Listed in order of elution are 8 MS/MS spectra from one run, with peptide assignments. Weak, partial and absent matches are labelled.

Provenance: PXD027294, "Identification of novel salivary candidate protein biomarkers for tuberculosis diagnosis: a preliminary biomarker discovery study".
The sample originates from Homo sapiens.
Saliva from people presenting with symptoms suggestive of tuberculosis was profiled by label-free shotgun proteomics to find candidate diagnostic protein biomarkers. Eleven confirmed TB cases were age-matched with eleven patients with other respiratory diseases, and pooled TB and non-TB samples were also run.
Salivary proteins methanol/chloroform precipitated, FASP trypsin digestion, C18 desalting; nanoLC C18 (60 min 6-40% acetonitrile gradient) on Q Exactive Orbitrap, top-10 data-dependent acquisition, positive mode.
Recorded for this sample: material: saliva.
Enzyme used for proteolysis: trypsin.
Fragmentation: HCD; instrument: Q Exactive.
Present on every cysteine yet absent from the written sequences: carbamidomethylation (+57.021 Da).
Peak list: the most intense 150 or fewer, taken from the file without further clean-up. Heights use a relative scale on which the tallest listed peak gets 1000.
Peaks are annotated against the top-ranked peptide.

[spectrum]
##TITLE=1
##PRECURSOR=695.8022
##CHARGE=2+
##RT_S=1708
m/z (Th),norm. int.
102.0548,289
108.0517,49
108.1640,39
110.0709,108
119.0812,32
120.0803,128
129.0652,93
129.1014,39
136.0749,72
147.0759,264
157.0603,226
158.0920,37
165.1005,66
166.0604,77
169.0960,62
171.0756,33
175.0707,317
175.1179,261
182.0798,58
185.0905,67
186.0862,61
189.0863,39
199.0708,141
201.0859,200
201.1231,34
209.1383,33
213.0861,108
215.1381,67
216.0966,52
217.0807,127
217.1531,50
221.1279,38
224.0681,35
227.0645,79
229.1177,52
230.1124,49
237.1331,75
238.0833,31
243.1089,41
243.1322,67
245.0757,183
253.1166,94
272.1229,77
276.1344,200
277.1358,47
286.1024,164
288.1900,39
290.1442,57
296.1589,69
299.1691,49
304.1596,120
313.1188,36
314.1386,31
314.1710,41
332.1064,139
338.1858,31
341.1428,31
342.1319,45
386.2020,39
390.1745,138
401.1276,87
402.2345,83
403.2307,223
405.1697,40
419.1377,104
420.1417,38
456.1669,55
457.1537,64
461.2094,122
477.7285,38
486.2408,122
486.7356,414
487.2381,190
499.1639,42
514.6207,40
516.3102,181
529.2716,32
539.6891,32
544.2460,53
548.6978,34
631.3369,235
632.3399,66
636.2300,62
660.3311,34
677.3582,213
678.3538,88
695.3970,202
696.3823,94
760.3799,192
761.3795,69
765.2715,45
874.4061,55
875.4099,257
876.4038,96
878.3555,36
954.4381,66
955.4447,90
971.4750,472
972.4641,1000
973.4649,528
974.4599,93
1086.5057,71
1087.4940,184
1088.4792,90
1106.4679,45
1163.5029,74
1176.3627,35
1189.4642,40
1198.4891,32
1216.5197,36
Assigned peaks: 175.1179: y1 +R | 304.1596: y2 +E | 403.2307: y3 +V | 516.3102: y4 +I | 631.3369: y5 +D | 760.3799: y6 +E | 875.4099: y7 +N(+0.98) | 972.4641: y8 +P | 486.7356: y8^2 | 1087.4940: y9 +D | 544.2460: y9^2 | 1216.5197: y10 +E | 175.0707: b2 +SS | 419.1377: b4 +ED | 158.0920: y1-NH3 | 386.2020: y3-NH3 | 954.4381: y8-H2O | 955.4447: y8-NH3 | 477.7285: y8-H2O^2 | 157.0603: b2-H2O | 286.1024: b3-H2O | 401.1276: b4-H2O | 147.0759: a2 | 185.0905: internal DP-CO | 189.0863: internal SE-CO | 199.0708: internal SE-H2O | 201.1231: internal DI-CO | 213.0861: internal DP | 217.0807: internal SE | 227.0645: internal ED-H2O | 229.1177: internal DI | 245.0757: internal ED | 332.1064: internal SED | 457.1537: internal EDPN(+0.98) | 102.0548: E immonium | 420.1417: b4+i | 487.2381: y8^2+i | 632.3399: y5+i | 761.3795: y6+i | 973.4649: y8+i | 974.4599: y8+2i
Peptide matches:
* SSEDPN(+0.98)EDIVER (99%)
Modified residues: deamidation on N6
Taxon: Homo sapiens

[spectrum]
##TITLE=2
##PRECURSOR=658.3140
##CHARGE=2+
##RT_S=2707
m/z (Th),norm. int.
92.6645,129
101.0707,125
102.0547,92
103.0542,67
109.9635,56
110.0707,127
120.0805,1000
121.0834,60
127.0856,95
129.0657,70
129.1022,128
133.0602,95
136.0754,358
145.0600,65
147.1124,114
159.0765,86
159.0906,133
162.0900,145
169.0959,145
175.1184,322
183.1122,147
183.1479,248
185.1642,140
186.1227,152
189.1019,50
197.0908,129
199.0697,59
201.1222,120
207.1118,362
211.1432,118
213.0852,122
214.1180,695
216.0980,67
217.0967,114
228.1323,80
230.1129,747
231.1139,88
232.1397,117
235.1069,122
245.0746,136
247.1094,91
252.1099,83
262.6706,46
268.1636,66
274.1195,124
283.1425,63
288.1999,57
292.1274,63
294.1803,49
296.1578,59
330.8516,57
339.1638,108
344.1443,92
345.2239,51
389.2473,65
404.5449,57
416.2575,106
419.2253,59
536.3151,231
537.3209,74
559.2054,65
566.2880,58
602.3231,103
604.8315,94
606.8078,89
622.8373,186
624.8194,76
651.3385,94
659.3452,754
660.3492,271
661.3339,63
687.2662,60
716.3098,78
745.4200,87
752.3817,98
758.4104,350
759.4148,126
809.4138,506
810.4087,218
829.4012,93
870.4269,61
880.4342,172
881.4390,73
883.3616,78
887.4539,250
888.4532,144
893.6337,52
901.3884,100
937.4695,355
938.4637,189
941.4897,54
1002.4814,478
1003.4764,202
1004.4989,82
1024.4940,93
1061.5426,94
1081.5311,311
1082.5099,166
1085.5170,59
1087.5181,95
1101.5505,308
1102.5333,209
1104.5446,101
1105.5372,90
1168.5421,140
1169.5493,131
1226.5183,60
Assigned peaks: 147.1124: y1 +K | 536.3151: y4 +FT(+27.99)L | 651.3385: y5 +D | 752.3817: y6 +T | 809.4138: y7 +G | 880.4342: y8 +A | 937.4695: y9 +G | 1024.4940: y10 +S | 1081.5311: y11 +G | 1168.5421: y12 +S | 235.1069: b2 +FS | 292.1274: b3 +G | 129.1022: y1-H2O | 217.0967: b2-H2O | 274.1195: b3-H2O | 207.1118: a2 | 216.0980: internal SGA | 230.1129: internal AGT | 120.0805: F immonium | 121.0834: F immonium+i | 231.1139: internal AGT+i | 537.3209: y4+i | 881.4390: y8+i | 1169.5493: y12+i
Peptide matches:
* FSGSGAGTDFT(+27.99)LK (85%)
* anything else (15%)
Modified residues: formylation on T11

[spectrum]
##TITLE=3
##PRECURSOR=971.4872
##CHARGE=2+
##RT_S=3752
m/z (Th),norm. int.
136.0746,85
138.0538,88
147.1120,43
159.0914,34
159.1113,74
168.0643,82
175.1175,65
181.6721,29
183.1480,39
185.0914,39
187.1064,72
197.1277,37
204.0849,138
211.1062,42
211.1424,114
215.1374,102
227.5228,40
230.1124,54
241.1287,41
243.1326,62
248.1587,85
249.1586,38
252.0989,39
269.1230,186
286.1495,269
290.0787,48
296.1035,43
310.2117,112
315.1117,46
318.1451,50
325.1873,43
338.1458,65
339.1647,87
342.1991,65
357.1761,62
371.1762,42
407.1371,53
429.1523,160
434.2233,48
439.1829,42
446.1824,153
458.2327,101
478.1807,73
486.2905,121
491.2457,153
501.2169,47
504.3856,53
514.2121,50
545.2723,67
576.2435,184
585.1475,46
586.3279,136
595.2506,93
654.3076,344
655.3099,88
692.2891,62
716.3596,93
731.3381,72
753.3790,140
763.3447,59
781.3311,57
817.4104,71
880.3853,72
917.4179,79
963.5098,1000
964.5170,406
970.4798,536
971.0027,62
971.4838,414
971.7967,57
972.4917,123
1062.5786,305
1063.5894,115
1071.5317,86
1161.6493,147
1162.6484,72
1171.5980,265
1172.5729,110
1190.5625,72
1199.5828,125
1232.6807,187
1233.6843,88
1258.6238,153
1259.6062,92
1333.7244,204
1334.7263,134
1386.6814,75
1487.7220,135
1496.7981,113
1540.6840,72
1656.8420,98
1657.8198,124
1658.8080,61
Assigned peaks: 147.1120: y1 +K | 248.1587: y2 +T | 434.2233: y4 +GE | 491.2457: y5 +G | 654.3076: y6 +Y | 753.3790: y7 +V | 963.5098: y9 +PL | 1062.5786: y10 +V | 1161.6493: y11 +V | 1232.6807: y12 +A | 1333.7244: y13 +T | 1496.7981: y14 +Y | 1656.8420: y15 +C | 286.1495: b2 +NK(+43.01) | 446.1824: b3 +C | 781.3311: b6 +YTA | 880.3853: b7 +V | 269.1230: b2-NH3 | 429.1523: b3-NH3 | 692.2891: b5-H2O | 1171.5980: b10-H2O | 1172.5729: b10-NH3 | 971.4838: precursor^2 | 183.1480: internal PL-CO | 197.1277: internal VP | 211.1424: internal PL | 310.2117: internal VPL | 136.0746: Y immonium | 655.3099: y6+i | 964.5170: y9+i | 1063.5894: y10+i | 1162.6484: y11+i | 1233.6843: y12+i | 1334.7263: y13+i
Peptide matches:
* NK(+43.01)CYTAVVPLVYGGETK (90%)
Modified residues: carbamylation on K2
Taxon: Homo sapiens

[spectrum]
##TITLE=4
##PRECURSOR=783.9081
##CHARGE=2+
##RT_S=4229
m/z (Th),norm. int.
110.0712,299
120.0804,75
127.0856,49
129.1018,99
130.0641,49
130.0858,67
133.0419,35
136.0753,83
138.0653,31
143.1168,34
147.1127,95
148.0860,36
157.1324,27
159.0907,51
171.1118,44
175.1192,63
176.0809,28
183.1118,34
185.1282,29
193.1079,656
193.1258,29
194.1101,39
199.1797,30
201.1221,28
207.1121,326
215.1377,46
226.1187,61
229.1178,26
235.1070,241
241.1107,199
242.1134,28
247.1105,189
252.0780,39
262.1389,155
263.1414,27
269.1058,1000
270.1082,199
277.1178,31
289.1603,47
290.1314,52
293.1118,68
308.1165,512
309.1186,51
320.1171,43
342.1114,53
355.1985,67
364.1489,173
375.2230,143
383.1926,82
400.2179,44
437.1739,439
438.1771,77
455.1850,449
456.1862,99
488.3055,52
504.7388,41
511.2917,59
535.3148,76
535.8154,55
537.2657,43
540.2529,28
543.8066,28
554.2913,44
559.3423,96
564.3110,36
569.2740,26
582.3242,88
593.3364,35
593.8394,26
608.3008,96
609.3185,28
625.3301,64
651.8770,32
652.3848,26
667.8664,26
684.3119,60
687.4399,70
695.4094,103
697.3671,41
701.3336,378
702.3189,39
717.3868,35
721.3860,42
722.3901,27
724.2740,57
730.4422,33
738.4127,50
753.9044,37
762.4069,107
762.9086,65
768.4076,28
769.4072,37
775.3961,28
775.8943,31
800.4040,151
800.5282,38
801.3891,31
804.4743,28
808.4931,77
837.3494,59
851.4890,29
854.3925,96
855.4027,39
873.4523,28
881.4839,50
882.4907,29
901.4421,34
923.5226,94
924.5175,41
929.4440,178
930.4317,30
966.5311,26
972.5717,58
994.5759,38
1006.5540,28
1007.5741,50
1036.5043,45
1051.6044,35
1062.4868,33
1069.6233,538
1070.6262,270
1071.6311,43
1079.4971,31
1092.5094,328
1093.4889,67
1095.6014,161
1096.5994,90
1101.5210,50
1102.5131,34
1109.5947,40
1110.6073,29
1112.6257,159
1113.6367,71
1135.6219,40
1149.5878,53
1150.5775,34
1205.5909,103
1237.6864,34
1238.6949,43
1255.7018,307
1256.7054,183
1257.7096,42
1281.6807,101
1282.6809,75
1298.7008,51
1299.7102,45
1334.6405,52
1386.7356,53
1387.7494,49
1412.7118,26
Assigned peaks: no ion series assigned
Peptide matches: not identified

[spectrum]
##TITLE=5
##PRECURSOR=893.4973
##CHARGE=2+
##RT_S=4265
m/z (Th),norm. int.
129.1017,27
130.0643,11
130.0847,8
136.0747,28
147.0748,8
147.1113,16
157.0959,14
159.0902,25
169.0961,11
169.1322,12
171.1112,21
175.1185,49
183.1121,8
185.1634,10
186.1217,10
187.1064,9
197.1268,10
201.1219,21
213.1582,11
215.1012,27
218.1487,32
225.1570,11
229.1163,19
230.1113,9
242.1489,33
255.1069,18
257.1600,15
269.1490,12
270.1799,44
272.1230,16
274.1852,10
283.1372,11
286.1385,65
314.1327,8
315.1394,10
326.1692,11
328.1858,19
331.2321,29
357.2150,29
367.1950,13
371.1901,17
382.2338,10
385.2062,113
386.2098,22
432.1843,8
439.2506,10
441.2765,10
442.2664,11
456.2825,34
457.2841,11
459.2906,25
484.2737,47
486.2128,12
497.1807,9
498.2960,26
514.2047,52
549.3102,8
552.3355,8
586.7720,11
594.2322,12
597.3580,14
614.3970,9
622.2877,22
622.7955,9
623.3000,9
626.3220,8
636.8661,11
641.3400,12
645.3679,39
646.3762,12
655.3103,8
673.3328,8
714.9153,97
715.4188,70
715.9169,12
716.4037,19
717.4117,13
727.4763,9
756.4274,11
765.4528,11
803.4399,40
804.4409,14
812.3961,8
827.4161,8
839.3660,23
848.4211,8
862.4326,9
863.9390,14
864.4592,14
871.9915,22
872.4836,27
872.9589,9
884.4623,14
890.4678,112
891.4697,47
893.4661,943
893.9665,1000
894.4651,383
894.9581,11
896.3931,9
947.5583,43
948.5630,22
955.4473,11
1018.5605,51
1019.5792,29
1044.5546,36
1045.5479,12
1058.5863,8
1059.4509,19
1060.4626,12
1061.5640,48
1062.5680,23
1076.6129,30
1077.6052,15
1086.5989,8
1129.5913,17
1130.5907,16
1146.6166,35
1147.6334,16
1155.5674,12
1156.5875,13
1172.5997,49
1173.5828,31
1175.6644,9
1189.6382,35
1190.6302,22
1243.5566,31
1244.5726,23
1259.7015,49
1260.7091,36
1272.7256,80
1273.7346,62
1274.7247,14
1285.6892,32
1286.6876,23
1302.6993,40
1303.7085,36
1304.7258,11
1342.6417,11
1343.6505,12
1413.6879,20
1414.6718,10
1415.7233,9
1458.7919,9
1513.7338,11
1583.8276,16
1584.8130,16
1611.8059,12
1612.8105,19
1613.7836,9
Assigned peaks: 147.1113: y1 +K | 218.1487: y2 +A | 331.2321: y3 +L | 459.2906: y4 +Q | 645.3679: y5 +W | 716.4037: y6 +A | 803.4399: y7 +S | 890.4678: y8 +S | 1061.5640: y9 +K(+43.01) | 1302.6993: y11 +LQ | 1458.7919: y13 +GV | 215.1012: b2 +VD | 328.1858: b3 +L | 385.2062: b4 +G | 484.2737: b5 +V | 597.3580: b6 +L | 129.1017: y1-H2O | 130.0847: y1-NH3 | 201.1219: y2-NH3 | 441.2765: y4-H2O | 442.2664: y4-NH3 | 1172.5997: y10-NH3 | 1285.6892: y11-NH3 | 367.1950: b4-H2O | 187.1064: a2 | 456.2825: a5 | 270.1799: internal LGV | 286.1385: internal DLG | 432.1843: internal SSAW | 159.0902: W immonium | 386.2098: b4+i | 457.2841: a5+i | 646.3762: y5+i | 717.4117: y6+i | 804.4409: y7+i | 891.4697: y8+i | 1062.5680: y9+i | 1286.6876: y11-NH3+i | 1303.7085: y11+i
Peptide matches:
* VDLGVLQK(+43.01)SSAWQLAK (90%)
Modified residues: carbamylation on K8
Taxon: Homo sapiens

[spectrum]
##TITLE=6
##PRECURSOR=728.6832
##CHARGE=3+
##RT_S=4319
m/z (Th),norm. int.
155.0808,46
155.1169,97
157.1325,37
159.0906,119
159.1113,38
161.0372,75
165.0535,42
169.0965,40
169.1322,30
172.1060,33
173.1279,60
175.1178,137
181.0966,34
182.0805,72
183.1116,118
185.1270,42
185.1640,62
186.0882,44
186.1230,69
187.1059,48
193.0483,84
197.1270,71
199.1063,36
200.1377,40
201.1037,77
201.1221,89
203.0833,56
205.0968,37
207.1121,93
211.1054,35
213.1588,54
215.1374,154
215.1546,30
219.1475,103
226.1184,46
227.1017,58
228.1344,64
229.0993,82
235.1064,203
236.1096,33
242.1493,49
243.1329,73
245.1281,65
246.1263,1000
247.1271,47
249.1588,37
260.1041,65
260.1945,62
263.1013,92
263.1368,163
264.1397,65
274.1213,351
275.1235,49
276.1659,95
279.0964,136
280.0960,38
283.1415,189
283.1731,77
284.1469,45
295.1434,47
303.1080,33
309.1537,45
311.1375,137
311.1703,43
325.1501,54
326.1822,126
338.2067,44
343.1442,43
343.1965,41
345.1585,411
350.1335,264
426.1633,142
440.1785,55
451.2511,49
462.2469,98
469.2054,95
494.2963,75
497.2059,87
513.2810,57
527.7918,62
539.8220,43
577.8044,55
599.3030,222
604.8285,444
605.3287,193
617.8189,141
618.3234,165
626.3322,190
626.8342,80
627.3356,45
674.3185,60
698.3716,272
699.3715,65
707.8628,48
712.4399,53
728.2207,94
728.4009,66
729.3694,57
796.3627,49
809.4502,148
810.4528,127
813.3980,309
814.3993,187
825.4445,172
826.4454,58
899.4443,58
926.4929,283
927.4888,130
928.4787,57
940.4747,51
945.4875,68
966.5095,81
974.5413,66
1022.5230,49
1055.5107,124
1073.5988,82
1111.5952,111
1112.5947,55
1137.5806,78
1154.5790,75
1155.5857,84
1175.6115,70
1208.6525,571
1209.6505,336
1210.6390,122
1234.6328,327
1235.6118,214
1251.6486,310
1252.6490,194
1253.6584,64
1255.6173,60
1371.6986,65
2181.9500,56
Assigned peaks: 175.1178: y1 +R | 276.1659: y2 +T | 462.2469: y3 +W | 599.3030: y4 +H | 698.3716: y5 +V | 813.3980: y6 +D | 577.8044: y9^2 +GK(+43.01)I | 1251.6486: y10 +P | 626.3322: y10^2 | 707.8628: y11^2 +Y | 274.1213: b2 +CL | 345.1585: b3 +A | 1137.5806: y9-NH3 | 1234.6328: y10-NH3 | 617.8189: y10-NH3^2 | 246.1263: a2 | 326.1822: internal PGK(+43.01) | 350.1335: internal AYD | 426.1633: internal YDF | 159.0906: W immonium | 247.1271: a2+i | 275.1235: b2+i | 618.3234: y10-NH3^2+i | 626.8342: y10^2+i | 627.3356: y10^2+2i | 699.3715: y5+i | 814.3993: y6+i | 1252.6490: y10+i | 1253.6584: y10+2i
Peptide matches:
* CLAYDFYPGK(+43.01)IDVHWTR (75%)
* anything else (25%)

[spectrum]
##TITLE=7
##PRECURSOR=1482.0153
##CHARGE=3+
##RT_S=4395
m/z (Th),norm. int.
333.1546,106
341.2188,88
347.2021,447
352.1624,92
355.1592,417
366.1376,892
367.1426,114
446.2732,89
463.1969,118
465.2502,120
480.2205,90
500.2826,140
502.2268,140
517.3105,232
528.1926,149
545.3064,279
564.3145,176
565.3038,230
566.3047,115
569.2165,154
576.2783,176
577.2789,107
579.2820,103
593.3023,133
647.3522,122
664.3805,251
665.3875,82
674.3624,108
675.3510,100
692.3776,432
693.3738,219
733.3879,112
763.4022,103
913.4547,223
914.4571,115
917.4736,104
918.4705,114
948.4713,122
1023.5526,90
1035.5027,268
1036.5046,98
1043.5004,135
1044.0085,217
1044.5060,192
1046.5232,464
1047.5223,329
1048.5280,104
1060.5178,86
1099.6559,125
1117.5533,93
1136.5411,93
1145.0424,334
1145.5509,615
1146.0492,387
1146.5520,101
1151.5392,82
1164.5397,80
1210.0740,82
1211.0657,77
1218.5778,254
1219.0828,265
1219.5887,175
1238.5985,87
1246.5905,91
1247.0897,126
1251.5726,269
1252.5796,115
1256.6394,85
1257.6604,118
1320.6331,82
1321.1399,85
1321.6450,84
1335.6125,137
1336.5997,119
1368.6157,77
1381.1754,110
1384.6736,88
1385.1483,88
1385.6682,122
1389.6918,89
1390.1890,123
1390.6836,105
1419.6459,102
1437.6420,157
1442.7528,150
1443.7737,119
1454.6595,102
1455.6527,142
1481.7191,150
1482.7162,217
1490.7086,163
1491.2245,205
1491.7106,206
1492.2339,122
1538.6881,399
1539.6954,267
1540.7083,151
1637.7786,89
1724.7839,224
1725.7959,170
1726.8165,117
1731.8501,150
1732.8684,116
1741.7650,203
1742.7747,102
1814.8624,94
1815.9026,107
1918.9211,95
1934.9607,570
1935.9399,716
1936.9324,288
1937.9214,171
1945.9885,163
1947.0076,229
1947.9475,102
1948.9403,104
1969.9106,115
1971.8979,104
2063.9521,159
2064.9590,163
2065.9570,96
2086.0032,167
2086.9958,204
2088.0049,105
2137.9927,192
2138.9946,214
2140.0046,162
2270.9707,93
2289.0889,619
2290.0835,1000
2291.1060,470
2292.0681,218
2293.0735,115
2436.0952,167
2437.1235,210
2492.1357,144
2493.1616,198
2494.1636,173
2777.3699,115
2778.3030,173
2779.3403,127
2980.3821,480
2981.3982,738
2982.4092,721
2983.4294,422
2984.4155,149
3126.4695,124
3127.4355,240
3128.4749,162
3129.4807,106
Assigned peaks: no ion series assigned
Peptide matches: no reliable match

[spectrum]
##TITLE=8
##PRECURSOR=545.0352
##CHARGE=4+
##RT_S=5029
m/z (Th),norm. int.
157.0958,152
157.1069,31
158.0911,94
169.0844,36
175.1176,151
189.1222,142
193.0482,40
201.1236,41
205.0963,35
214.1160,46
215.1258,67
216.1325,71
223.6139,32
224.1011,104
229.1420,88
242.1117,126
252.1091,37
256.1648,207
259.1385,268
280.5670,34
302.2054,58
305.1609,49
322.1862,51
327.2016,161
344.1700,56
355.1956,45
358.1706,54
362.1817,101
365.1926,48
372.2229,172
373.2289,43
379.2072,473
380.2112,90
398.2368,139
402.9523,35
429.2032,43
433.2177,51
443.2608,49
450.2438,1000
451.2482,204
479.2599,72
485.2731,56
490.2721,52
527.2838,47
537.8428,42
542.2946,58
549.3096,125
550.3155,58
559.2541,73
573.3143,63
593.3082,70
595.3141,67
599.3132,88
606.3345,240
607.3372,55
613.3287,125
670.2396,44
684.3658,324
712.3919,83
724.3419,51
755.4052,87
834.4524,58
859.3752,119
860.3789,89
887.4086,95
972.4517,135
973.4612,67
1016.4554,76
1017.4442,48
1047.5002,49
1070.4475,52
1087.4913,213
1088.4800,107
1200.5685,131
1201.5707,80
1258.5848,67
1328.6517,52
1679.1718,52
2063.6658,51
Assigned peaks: 175.1176: y1 +R | 322.1862: y2 +F | 379.2072: y3 +G | 450.2438: y4 +A | 549.3096: y5 +V | 606.3345: y6 +G | 834.4524: y8 +DI | 259.1385: b2 +SK(+43.01) | 372.2229: b3 +I | 443.2608: b4 +A | 559.2541: b9^2 | 157.1069: y1-H2O | 158.0911: y1-NH3 | 305.1609: y2-NH3 | 362.1817: y3-NH3 | 433.2177: y4-NH3 | 242.1117: b2-NH3 | 355.1956: b3-NH3 | 157.0958: internal GV | 205.0963: internal GF | 252.1091: internal NH | 365.1926: internal NHL | 479.2599: internal HLID | 485.2731: internal K(+43.01)IAE | 373.2289: b3+i | 380.2112: y3+i | 451.2482: y4+i | 550.3155: y5+i | 607.3372: y6+i
Peptide matches:
* SK(+43.01)IAEYMNHLIDIGVAGFR (45%)
* (+43.01)-SKIAEYMNHLIDIGVAGFR (40%)
Localization is not certain.